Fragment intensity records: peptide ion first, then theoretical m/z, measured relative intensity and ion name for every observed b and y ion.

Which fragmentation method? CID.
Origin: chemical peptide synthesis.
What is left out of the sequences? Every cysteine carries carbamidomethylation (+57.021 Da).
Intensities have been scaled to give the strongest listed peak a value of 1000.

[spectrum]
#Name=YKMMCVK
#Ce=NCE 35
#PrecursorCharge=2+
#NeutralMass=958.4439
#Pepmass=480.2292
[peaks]
147.11 = 16 = y1
246.18 = 12 = y2
269.13 = 1 = y4^2
292.17 = 212 = b2
334.65 = 1 = y5^2
357.64 = 2 = b5^2
398.70 = 101 = y6^2
406.21 = 46 = y3
407.18 = 7 = b6^2
423.21 = 79 = b3
537.25 = 160 = y4
554.25 = 15 = b4
668.29 = 1000 = y5
714.28 = 12 = b5
796.39 = 31 = y6
813.35 = 50 = b6

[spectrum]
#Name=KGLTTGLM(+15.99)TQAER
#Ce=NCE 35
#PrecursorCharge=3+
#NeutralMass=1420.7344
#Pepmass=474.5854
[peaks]
175.12 = 165 = y1
186.12 = 19 = b2
251.16 = 23 = b5^2
252.13 = 19 = y4^2
299.21 = 48 = b3
302.66 = 302 = y5^2
304.16 = 235 = y2
336.21 = 133 = b7^2
375.20 = 875 = y3
376.17 = 515 = y6^2
400.26 = 318 = b4
409.73 = 1000 = b8^2
432.72 = 79 = y7^2
460.25 = 421 = b9^2
501.30 = 120 = b5
503.26 = 303 = y4
524.28 = 839 = b10^2
558.32 = 366 = b6
559.80 = 355 = b11^2
562.27 = 63 = y10^2
604.30 = 695 = y5
618.82 = 44 = y11^2
624.32 = 284 = b12^2
647.33 = 61 = y12^2
671.41 = 488 = b7
751.34 = 209 = y6
818.44 = 183 = b8
864.42 = 5 = y7
919.49 = 22 = b9
921.45 = 18 = y8

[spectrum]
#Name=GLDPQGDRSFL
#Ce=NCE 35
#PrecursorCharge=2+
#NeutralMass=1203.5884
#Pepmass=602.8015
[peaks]
171.11 = 3 = b2
279.17 = 22 = y2
286.14 = 56 = b3
347.68 = 1 = y6^2
366.20 = 9 = y3
383.19 = 7 = b4
411.71 = 8 = y7^2
420.20 = 1 = b8^2
460.24 = 1000 = y8^2
463.72 = 3 = b9^2
511.25 = 37 = b5
517.75 = 335 = y9^2
522.30 = 35 = y4
537.25 = 444 = b10^2
568.27 = 14 = b6
574.29 = 10 = y10^2
637.33 = 21 = y5
683.30 = 23 = b7
694.35 = 95 = y6
822.41 = 15 = y7
839.40 = 33 = b8
919.46 = 177 = y8
926.43 = 38 = b9
1034.49 = 58 = y9
1073.50 = 21 = b10

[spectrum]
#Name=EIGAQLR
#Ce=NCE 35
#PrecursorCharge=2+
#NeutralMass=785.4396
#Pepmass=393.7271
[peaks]
175.12 = 334 = y1
243.13 = 156 = b2
244.15 = 18 = y4^2
272.66 = 297 = y5^2
288.20 = 556 = y2
300.16 = 2 = b3
329.21 = 11 = y6^2
371.19 = 14 = b4
416.26 = 1000 = y3
487.30 = 54 = y4
499.25 = 7 = b5
544.32 = 535 = y5
612.34 = 10 = b6
657.40 = 4 = y6

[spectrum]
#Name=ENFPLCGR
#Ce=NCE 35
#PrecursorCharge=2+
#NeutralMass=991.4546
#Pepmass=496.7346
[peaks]
175.12 = 13 = y1
232.14 = 203 = y2
244.09 = 74 = b2
253.13 = 2 = y4^2
301.66 = 414 = y5^2
375.19 = 185 = y6^2
391.16 = 120 = b3
392.17 = 252 = y3
432.21 = 11 = y7^2
488.21 = 218 = b4
505.26 = 94 = y4
602.31 = 1000 = y5
749.38 = 122 = y6
761.33 = 15 = b6
818.35 = 4 = b7
863.42 = 42 = y7

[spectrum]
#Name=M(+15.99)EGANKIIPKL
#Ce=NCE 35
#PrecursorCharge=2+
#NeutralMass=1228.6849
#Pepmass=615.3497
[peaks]
260.20 = 69 = y2
277.09 = 30 = b2
292.21 = 2 = y5^2
324.14 = 6 = b6^2
334.11 = 21 = b3
356.26 = 16 = y6^2
357.25 = 606 = y3
380.69 = 2 = b7^2
405.14 = 19 = b4
413.28 = 7 = y7^2
437.23 = 6 = b8^2
470.33 = 96 = y4
477.31 = 48 = y9^2
485.75 = 41 = b9^2
519.19 = 33 = b5
549.80 = 134 = b10^2
583.42 = 530 = y5
647.28 = 27 = b6
711.51 = 20 = y6
760.37 = 92 = b7
825.56 = 41 = y7
873.45 = 1000 = b8
896.59 = 16 = y8
953.61 = 74 = y9
970.50 = 33 = b9
1082.66 = 4 = y10
1098.60 = 4 = b10

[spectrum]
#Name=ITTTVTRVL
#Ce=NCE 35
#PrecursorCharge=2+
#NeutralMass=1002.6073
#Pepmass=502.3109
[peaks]
215.14 = 259 = b2
231.17 = 143 = y2
294.20 = 8 = y5^2
316.19 = 15 = b3
344.72 = 7 = y6^2
387.23 = 393 = b7^2
387.27 = 393 = y3
395.25 = 138 = y7^2
417.23 = 63 = b4
436.76 = 936 = b8^2
445.77 = 64 = y8^2
488.32 = 1000 = y4
516.30 = 257 = b5
587.39 = 304 = y5
617.35 = 45 = b6
688.44 = 230 = y6
773.45 = 308 = b7
789.48 = 752 = y7
872.52 = 342 = b8
890.53 = 62 = y8

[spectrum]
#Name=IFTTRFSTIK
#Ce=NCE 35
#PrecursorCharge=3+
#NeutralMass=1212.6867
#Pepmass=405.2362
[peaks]
147.11 = 5 = y1
181.13 = 1 = y3^2
224.64 = 1 = y4^2
260.20 = 2 = y2
261.16 = 91 = b2
298.18 = 1 = y5^2
310.18 = 8 = b5^2
361.24 = 4 = y3
362.21 = 6 = b3
376.23 = 4 = y6^2
383.72 = 1 = b6^2
426.75 = 21 = y7^2
427.23 = 21 = b7^2
448.28 = 3 = y4
463.26 = 2 = b4
477.27 = 1000 = y8^2
477.76 = 1000 = b8^2
550.81 = 465 = y9^2
595.34 = 5 = y5
619.36 = 1 = b5
751.45 = 1 = y6
766.42 = 1 = b6
852.49 = 1 = y7
853.46 = 1 = b7
953.54 = 1 = y8
954.50 = 2 = b8

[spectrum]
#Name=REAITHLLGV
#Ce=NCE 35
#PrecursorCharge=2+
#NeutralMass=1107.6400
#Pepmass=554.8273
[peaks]
175.11 = 6 = y2
286.15 = 6 = b2
286.16 = 6 = b5^2
288.19 = 39 = y3
354.69 = 425 = b6^2
357.19 = 6 = b3
401.28 = 24 = y4
411.24 = 1000 = b7^2
412.26 = 13 = y8^2
467.78 = 709 = b8^2
470.27 = 51 = b4
496.29 = 505 = b9^2
538.33 = 26 = y5
571.32 = 47 = b5
639.38 = 26 = y6
708.38 = 170 = b6
752.47 = 3 = y7
821.46 = 137 = b7
823.50 = 3 = y8
934.55 = 6 = b8
952.55 = 2 = y9
991.57 = 2 = b9

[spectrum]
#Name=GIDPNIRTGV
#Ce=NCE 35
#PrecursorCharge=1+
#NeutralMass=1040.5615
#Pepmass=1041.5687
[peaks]
432.26 = 3 = y4
497.24 = 1 = b5
545.34 = 5 = y5
610.32 = 4 = b6
659.38 = 1 = y6
756.44 = 1000 = y7
766.42 = 8 = b7
867.47 = 2 = b8
871.46 = 3 = y8
924.49 = 2 = b9
984.55 = 1 = y9

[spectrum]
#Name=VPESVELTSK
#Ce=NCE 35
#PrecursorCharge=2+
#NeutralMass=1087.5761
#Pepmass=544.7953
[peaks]
197.13 = 20 = b2
234.14 = 9 = y2
289.16 = 1 = y5^2
326.17 = 22 = b3
335.19 = 24 = y3
338.70 = 2 = y6^2
413.20 = 10 = b4
446.73 = 2 = y8^2
448.28 = 31 = y4
495.26 = 1000 = y9^2
512.27 = 14 = b5
577.32 = 42 = y5
641.31 = 15 = b6
676.39 = 28 = y6
754.40 = 7 = b7
763.42 = 97 = y7
855.45 = 4 = b8
892.46 = 144 = y8
942.48 = 2 = b9
989.51 = 50 = y9

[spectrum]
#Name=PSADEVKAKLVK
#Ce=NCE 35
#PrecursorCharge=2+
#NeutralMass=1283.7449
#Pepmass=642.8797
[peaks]
185.09 = 20 = b2
246.18 = 89 = y2
256.13 = 53 = b3
359.27 = 140 = y3
364.18 = 2 = b7^2
371.16 = 273 = b4
393.28 = 13 = y7^2
463.75 = 90 = b9^2
487.36 = 110 = y4
500.20 = 140 = b5
515.32 = 88 = y9^2
520.29 = 142 = b10^2
550.84 = 488 = y10^2
558.40 = 325 = y5
569.83 = 1000 = b11^2
594.35 = 551 = y11^2
599.27 = 440 = b6
686.49 = 352 = y6
727.36 = 108 = b7
785.56 = 334 = y7
798.40 = 122 = b8
914.60 = 337 = y8
926.49 = 185 = b9
1029.63 = 202 = y9
1039.58 = 231 = b10
1100.67 = 125 = y10
1138.65 = 521 = b11
1187.70 = 84 = y11

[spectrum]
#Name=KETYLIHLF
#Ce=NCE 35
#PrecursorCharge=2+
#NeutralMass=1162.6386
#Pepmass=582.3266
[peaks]
166.09 = 6 = y1
258.14 = 29 = b2
265.16 = 6 = y4^2
279.17 = 119 = y2
318.17 = 1 = b5^2
359.19 = 16 = b3
403.23 = 3 = y6^2
416.23 = 208 = y3
443.25 = 1000 = b7^2
499.79 = 719 = b8^2
518.28 = 2 = y8^2
522.26 = 27 = b4
529.31 = 95 = y4
635.34 = 54 = b5
642.40 = 45 = y5
748.42 = 300 = b6
805.46 = 39 = y6
885.48 = 308 = b7
906.51 = 158 = y7
998.57 = 16 = b8
1035.55 = 198 = y8

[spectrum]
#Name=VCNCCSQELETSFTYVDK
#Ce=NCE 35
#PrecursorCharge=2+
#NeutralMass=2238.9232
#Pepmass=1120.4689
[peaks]
361.21 = 88 = y3
374.15 = 12 = b3
524.27 = 279 = y4
534.18 = 41 = b4
545.26 = 14 = y9^2
625.32 = 465 = y5
666.32 = 37 = y11^2
694.21 = 54 = b5
730.35 = 4 = y12^2
772.39 = 332 = y6
773.87 = 18 = y13^2
781.24 = 8 = b6
859.42 = 327 = y7
909.30 = 133 = b7
960.47 = 1000 = y8
990.92 = 372 = y16^2
1038.34 = 265 = b8
1070.93 = 46 = y17^2
1089.51 = 818 = y9
1151.43 = 232 = b9
1202.59 = 590 = y10
1280.47 = 376 = b10
1331.64 = 504 = y11
1459.70 = 131 = y12
1468.55 = 102 = b12
1546.73 = 336 = y13
1615.62 = 214 = b13
1706.76 = 111 = y14
1716.67 = 55 = b14
1866.79 = 104 = y15
1879.73 = 95 = b15
1978.80 = 209 = b16
1980.83 = 63 = y16